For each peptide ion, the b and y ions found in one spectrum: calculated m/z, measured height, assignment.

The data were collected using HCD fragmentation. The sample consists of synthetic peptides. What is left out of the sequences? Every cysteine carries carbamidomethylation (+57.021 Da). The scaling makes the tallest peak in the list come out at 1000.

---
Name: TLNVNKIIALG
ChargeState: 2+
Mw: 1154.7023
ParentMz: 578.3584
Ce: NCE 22
mass_to_charge: [189.12, 215.14, 260.16, 329.18, 373.24, 392.24, 414.27, 428.25, 448.78, 471.29, 484.30, 486.33, 527.83, 540.84, 542.29, 614.42, 670.39, 728.47, 783.47, 827.53, 896.56, 941.58, 967.59]
y: [388, 314, 177, 121, 40, 32, 7, 125, 129, 55, 774, 9, 13, 514, 43, 26, 26, 193, 149, 114, 359, 496, 1000]
ann: ["y2", "b2", "y3", "b3", "y4", "b7 2+", "y8 2+", "b4", "b8 2+", "y9 2+", "b9 2+", "y5", "y10 2+", "b10 2+", "b5", "y6", "b6", "y7", "b7", "y8", "b8", "y9", "b9"]

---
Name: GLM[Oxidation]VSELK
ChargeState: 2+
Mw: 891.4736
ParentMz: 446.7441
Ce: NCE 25
mass_to_charge: [147.11, 171.11, 260.20, 318.15, 361.69, 389.24, 417.22, 418.23, 476.27, 504.25, 575.34, 633.29, 722.38, 746.38, 835.46]
y: [113, 328, 167, 266, 408, 37, 30, 142, 356, 11, 675, 5, 1000, 13, 5]
ann: ["y1", "b2", "y2", "b3", "y6 2+", "y3", "b4", "y7 2+", "y4", "b5", "y5", "b6", "y6", "b7", "y7"]

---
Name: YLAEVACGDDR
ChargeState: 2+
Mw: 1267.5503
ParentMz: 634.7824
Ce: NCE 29
mass_to_charge: [175.12, 277.15, 290.15, 311.62, 347.13, 348.19, 396.67, 405.17, 461.19, 462.19, 477.23, 496.71, 553.25, 576.30, 622.22, 647.34, 693.26, 792.33, 921.37, 992.41, 1105.49]
y: [106, 464, 189, 9, 11, 148, 25, 5, 10, 92, 106, 13, 5, 24, 225, 29, 618, 416, 334, 1000, 63]
ann: ["y1", "b2", "y2", "y5 2+", "y6 2+", "b3", "y7 2+", "y3", "y8 2+", "y4", "b4", "y9 2+", "y10 2+", "b5", "y5", "b6", "y6", "y7", "y8", "y9", "y10"]

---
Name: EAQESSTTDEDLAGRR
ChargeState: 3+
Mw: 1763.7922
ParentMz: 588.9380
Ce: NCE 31
mass_to_charge: [175.12, 201.09, 230.14, 286.68, 329.15, 344.20, 388.24, 408.72, 458.19, 459.28, 466.23, 516.76, 567.28, 572.36, 610.80, 654.31, 687.39, 718.83, 782.86, 816.43, 818.38, 931.46, 1032.51]
y: [47, 29, 4, 87, 31, 29, 7, 166, 4, 9, 51, 145, 226, 78, 467, 1000, 11, 704, 217, 17, 32, 3, 4]
ann: ["y1", "b2", "y4 2+", "y5 2+", "b3", "y6 2+", "y3", "y7 2+", "b4", "y4", "y8 2+", "y9 2+", "y10 2+", "y5", "y11 2+", "y12 2+", "y6", "y13 2+", "y14 2+", "y7", "y15 2+", "y8", "y9"]

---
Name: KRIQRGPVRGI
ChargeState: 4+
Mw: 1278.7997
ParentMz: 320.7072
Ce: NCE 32
mass_to_charge: [132.10, 189.12, 271.18, 345.22, 377.74, 384.58, 398.29, 441.77, 444.29, 468.30, 498.31, 526.35, 541.35, 598.37]
y: [100, 109, 97, 902, 119, 1000, 75, 903, 659, 167, 455, 103, 333, 394]
ann: ["y1", "y2", "y5 2+", "y3", "y7 2+", "y10 3+", "b3", "y8 2+", "y4", "b8 2+", "y9 2+", "b4", "y5", "y6"]

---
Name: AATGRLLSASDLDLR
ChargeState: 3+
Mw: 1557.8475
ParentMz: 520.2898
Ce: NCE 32
mass_to_charge: [143.08, 175.12, 244.13, 258.66, 285.67, 288.20, 359.69, 403.23, 457.25, 516.31, 570.34, 629.86, 631.34, 658.37, 683.42, 708.89, 718.37, 744.41, 770.45, 789.41, 841.49, 876.44, 928.52, 989.53, 1043.55, 1102.61]
y: [186, 81, 18, 5, 6, 759, 19, 168, 31, 225, 75, 11, 226, 153, 110, 1000, 393, 202, 88, 123, 63, 216, 11, 24, 40, 16]
ann: ["b2", "y1", "b3", "y4 2+", "b6 2+", "y2", "y6 2+", "y3", "b5", "y4", "b6", "y11 2+", "y5", "y12 2+", "b7", "y13 2+", "y6", "y14 2+", "b8", "y7", "b9", "y8", "b10", "y9", "b11", "y10"]

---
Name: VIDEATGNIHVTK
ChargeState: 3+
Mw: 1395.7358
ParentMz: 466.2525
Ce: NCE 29
mass_to_charge: [147.11, 213.16, 248.16, 384.72, 435.25, 457.23, 470.76, 484.29, 528.27, 535.29, 575.30, 592.80, 649.34, 711.41, 768.44, 869.48, 940.52]
y: [777, 459, 310, 86, 338, 383, 522, 333, 147, 239, 144, 1000, 422, 135, 329, 447, 342]
ann: ["y1", "b2", "y2", "y7 2+", "y8 2+", "b4", "y9 2+", "y4", "b5", "y10 2+", "b11 2+", "y11 2+", "y12 2+", "y6", "y7", "y8", "y9"]

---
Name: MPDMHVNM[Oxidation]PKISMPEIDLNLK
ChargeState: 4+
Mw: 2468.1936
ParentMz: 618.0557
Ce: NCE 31
mass_to_charge: [147.11, 244.17, 260.20, 344.13, 358.22, 374.24, 413.17, 466.55, 471.27, 475.17, 486.69, 487.32, 510.23, 602.35, 612.23, 655.81, 699.32, 699.33, 711.30, 715.43, 764.84, 780.06, 825.34, 844.48, 877.89, 941.53, 972.37, 1159.60, 1272.69]
y: [188, 36, 160, 126, 101, 201, 23, 24, 645, 31, 70, 395, 21, 1000, 93, 77, 337, 337, 97, 941, 435, 205, 67, 323, 224, 473, 176, 36, 27]
ann: ["y1", "y4 2+", "y2", "b3", "y6 2+", "y3", "b7 2+", "b12 3+", "y8 2+", "b4", "b8 2+", "y4", "b13 3+", "y5", "b5", "b11 2+", "b12 2+", "b18 3+", "b6", "y6", "b13 2+", "y20 3+", "b7", "y7", "b15 2+", "y8", "b8", "y10", "y11"]

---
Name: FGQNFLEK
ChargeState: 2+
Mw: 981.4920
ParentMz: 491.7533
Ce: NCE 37
mass_to_charge: [147.11, 205.10, 276.16, 333.16, 389.24, 447.20, 536.31, 594.27, 650.35, 778.41, 835.43]
y: [564, 457, 672, 91, 690, 394, 433, 44, 476, 143, 1000]
ann: ["y1", "b2", "y2", "b3", "y3", "b4", "y4", "b5", "y5", "y6", "y7"]